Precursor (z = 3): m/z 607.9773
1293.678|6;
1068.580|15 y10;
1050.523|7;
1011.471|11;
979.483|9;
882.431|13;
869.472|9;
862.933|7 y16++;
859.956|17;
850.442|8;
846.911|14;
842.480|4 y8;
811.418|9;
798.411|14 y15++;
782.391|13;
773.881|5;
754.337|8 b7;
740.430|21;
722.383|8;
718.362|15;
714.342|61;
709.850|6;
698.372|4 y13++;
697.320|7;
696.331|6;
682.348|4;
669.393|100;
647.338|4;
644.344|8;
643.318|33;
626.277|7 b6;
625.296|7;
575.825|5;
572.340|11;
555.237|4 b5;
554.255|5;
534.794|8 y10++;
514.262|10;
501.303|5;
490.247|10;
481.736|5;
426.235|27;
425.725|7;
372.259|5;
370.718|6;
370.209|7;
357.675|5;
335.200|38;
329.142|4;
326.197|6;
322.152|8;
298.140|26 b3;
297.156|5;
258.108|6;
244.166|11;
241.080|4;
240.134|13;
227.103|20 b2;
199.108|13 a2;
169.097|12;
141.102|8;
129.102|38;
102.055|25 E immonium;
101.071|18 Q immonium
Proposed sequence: PEAEQAQPEAKPEGGKR - 99%
Mods: none | Formula: C76H124N24O28 | Share of listed intensity explained: 21% | Cleavages seen: 8 of 16 | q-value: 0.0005 | Measured neutral mass: 1820.910 Da | Order not shown by the fragments: P8-E9, A10-R17

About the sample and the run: Protease used: trypsin. Instrument = Orbitrap Exploris 480; fragmentation = HCD.